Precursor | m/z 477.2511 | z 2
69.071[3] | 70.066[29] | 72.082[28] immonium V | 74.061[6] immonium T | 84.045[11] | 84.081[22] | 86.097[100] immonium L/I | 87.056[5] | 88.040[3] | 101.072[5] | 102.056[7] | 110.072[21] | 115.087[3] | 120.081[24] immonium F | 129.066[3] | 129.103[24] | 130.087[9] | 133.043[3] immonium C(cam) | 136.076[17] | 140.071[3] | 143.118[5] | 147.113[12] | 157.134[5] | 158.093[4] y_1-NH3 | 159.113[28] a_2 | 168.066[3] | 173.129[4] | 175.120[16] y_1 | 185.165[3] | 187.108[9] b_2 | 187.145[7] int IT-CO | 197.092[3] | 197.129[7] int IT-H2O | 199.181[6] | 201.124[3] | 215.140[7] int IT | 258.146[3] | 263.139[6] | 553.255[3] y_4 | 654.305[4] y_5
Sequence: SVITAC[+57.0215]FR
Estimated confidence: 0.99
Next best: n/a
Formula: C41H68N12O12S; Precursor error: +8.0 ppm; Cleavages seen: 4 of 7

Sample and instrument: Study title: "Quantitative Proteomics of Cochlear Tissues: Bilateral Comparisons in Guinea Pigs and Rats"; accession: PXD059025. Species in the dataset: Rattus norvegicus and Cavia porcellus. Experimental condition: run type: fraction series; material: cochlea (whole tissue); health: healthy; extract: SDS-PAGE in-gel trypsin digest; fraction: gel slice 4. The sample was digested using trypsin. MS/MS on Q Exactive, fragmentation by HCD.